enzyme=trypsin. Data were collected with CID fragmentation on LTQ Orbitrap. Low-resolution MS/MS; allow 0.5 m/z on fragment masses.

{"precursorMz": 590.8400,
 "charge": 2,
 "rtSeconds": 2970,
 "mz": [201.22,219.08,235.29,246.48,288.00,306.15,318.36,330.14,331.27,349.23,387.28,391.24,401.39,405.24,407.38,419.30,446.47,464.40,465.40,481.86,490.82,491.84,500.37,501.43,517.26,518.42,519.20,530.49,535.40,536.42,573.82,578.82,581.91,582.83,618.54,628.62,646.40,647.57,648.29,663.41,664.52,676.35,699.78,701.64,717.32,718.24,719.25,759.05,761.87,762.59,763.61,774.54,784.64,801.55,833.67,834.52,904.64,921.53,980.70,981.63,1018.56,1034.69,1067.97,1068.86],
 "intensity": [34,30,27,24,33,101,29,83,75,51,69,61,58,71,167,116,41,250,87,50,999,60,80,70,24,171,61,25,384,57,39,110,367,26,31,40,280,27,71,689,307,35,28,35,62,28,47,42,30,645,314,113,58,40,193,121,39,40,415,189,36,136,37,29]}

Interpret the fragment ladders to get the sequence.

The precursor sits at m/z 590.8400 with charge 2+, so the neutral mass is 1179.665 Da.

For the y series, read from the C-terminus and start from water plus a proton (19.018):
y? 407.38: +388.36 = an unassigned stretch
y? 464.40: +57.02 = G
y? 535.40: +71.00 = A
y? 663.41: +128.01 = K/Q
y? 762.59: +99.18 = V
y? 833.67: +71.08 = A
y? 980.70: +147.03 = F
From the last y ion up to MH+: 199.97 = a gap that may be A + E, or L/I + S, or T + V (this step gives no order)

We read the b series from the N-terminus, starting from a proton (1.007):
b2 201.22: +200.21 = a gap that may be A + E, or L/I + S, or T + V (this step gives no order)
b4 419.30: +218.08 = a gap that may be A + F, or A + M(+15.99), or M + S (this step gives no order)
b5 518.42: +99.12 = V
b6 646.40: +127.98 = K/Q
b? 774.54: +128.14 = a gap that may be K/Q, or A + G (this step gives no order)
b? 921.53: +146.99 = F
b? 1034.69: +113.16 = L/I
From the final b ion to the whole peptide (MH+ minus water): 127.97 = K/Q

Reading, N- to C-terminus: [gap 200.21]FAV(K/Q)AGFL(K/Q) (unresolved stretches are given as masses). Each L may be isoleucine.

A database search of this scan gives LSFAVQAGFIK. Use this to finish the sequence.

200.21: LS, 200.116 by calculation
Total: 1179.665 Da calculated, 1179.665 Da from the precursor.

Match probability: 99%
Peak annotations:
| m/z | ion |
|---|---|
| 201.22 | b2+ |
| 330.14 | b3-H2O+ |
| 401.39 | b4-H2O+ |
| 407.38 | y3+ |
| 419.30 | b4+ |
| 446.47 | y4-H2O+ |
| 464.40 | y4+ |
| 465.40 | y4+ iso1 |
| 490.82 | y9++ |
| 500.37 | b5-H2O+ |
| 518.42 | b5+ |
| 535.40 | y5+ |
| 536.42 | y5+ iso1 |
| 581.91 | prec-H2O++ |
| 646.40 | b6+ |
| 647.57 | b6+ iso1 |
| 663.41 | y6+ |
| 664.52 | y6+ iso1 |
| 762.59 | y7+ |
| 763.61 | y7+ iso1 |
| 774.54 | b8+ |
| 833.67 | y8+ |
| 834.52 | y8+ iso1 |
| 904.64 | b9-NH3+ |
| 921.53 | b9+ |
| 980.70 | y9+ |
| 981.63 | y9+ iso1 |
| 1034.69 | b10+ |